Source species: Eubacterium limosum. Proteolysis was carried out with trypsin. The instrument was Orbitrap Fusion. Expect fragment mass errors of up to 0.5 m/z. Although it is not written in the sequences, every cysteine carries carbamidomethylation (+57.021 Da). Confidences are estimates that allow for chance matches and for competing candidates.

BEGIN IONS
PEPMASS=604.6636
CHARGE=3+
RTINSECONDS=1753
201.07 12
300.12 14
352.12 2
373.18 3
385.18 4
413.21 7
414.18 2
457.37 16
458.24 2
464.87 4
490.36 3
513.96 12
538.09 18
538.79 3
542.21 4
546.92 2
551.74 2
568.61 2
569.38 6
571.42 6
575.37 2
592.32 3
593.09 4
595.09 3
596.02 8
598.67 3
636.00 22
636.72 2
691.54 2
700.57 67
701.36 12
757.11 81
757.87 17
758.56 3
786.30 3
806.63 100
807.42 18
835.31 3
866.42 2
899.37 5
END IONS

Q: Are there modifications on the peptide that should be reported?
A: None to report.

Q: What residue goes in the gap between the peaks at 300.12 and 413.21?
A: Between the peaks lies a gap of 113.09, matching leucine or isoleucine (L/I), for which the residue mass is 113.08.

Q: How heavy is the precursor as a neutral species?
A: It is 1810.969 Da, since (m/z − 1.00728) × 3 gives that value.

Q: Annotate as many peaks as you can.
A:
mz,ion
575.37,y5
457.37,y8^2
513.96,y9^2
571.42,y10^2
636.00,y11^2
700.57,y12^2
757.11,y13^2
806.63,y14^2
538.09,y14^3
201.07,b2
300.12,b3
413.21,b4
542.21,b5
786.30,b7
899.37,b8
385.18,a4
414.18,b4+i

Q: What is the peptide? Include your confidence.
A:
#1 AEVIEEDIPIKESALR (99%)

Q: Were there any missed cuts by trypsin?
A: After K11; 1 in total.

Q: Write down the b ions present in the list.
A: b2, b3, b4, b5, b7 and b8.

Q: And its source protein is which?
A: Acyl-CoA dehydrogenase (acdA_1, A0A6N2YP58), residues 174 to 189.

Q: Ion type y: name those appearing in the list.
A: y5, y8, y9, y10, y11, y12, y13 and y14.